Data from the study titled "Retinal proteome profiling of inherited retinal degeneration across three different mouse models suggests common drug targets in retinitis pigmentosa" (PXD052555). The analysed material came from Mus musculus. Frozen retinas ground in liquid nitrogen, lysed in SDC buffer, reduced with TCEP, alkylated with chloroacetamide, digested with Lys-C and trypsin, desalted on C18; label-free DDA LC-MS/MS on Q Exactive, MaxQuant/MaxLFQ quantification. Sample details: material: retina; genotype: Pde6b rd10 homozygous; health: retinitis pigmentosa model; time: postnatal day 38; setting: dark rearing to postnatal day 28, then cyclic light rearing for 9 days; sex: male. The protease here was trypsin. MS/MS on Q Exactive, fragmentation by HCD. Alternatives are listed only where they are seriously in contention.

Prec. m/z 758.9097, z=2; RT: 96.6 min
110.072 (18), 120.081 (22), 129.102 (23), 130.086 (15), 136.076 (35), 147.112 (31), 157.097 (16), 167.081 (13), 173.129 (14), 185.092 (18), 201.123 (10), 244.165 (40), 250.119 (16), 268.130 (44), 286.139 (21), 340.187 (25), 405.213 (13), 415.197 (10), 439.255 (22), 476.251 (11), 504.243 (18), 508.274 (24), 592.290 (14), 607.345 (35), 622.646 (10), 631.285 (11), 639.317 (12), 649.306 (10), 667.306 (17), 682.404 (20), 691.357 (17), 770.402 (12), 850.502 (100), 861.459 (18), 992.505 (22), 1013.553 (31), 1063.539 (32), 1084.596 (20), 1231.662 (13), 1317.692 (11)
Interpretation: PSTFAYPAPLEVPK
Estimated confidence: secure, 99%
Also possible: -
PTMs: none; Monoisotopic mass: 1515.7973 Da; Precursor mass error: +5.0 ppm; Intensity explained: 72%; Species: Mus musculus; Observed mass: 1515.805 Da
Ions assigned:
120.08 → immonium F
129.10 → y1-H2O
130.09 → y1-NH3
136.08 → immonium Y
147.11 → y1
157.10 → a2
167.08 → b2-H2O
185.09 → b2
244.17 → y2
268.13 → b3-H2O
286.14 → b3
340.19 → internal PLE
415.20 → b4-H2O
439.26 → internal PLEV
476.25 → a5
504.24 → b5
508.27 → internal PAPLE
607.35 → internal PAPLEV
667.31 → b6
682.40 → y6
850.50 → y8
1013.55 → y9
1084.60 → y10
1231.66 → y11